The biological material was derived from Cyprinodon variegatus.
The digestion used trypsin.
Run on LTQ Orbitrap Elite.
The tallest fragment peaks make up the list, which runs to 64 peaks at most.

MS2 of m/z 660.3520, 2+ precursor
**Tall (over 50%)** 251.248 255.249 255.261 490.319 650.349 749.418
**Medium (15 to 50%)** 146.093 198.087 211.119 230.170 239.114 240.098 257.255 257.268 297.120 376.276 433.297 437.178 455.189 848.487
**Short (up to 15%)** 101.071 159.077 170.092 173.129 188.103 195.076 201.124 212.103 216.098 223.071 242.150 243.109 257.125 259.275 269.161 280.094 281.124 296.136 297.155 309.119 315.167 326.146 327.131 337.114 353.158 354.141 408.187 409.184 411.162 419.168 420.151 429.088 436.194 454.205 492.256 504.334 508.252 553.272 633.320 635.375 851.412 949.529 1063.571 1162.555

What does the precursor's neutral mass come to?
1318.689 Da. Working: subtract the proton mass 1.00728 from the m/z, then multiply by 2.

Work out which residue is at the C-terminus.
Lysine [K].

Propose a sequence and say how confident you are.
1. QQGGTVVC[Carbamidomethyl]GGK[TMT6plex] (prob. 99%)

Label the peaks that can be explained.
101.071 a1, 159.077 int GT, 173.129 int TV-28, 198.087 int GGT-18, 201.124 int TV, 216.098 int GGT, 230.170 cleaved tag, 239.114 b2-18, 240.098 b2-17, 243.109 int QGG, 257.125 b2, 296.136 b3-18, 297.120 b3-17, 315.167 int GGTV, 353.158 b4-18, 354.141 b4-17, 376.276 y1, 433.297 y2, 454.205 b5-18, 455.189 b5-17, 490.319 y3, 553.272 b6-18, 633.320 y4-17, 650.349 y4, 749.418 y5, 848.487 y6, 949.529 y7, 1063.571 y9

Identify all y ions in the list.
y1, y2, y3, y4, y5, y6, y7 and y9.

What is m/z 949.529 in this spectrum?
mz=949.529; ion=y7; description=the last 7 residues (TVVCGGK), charge 1+

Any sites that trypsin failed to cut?
Count: 0.

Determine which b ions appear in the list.
b2.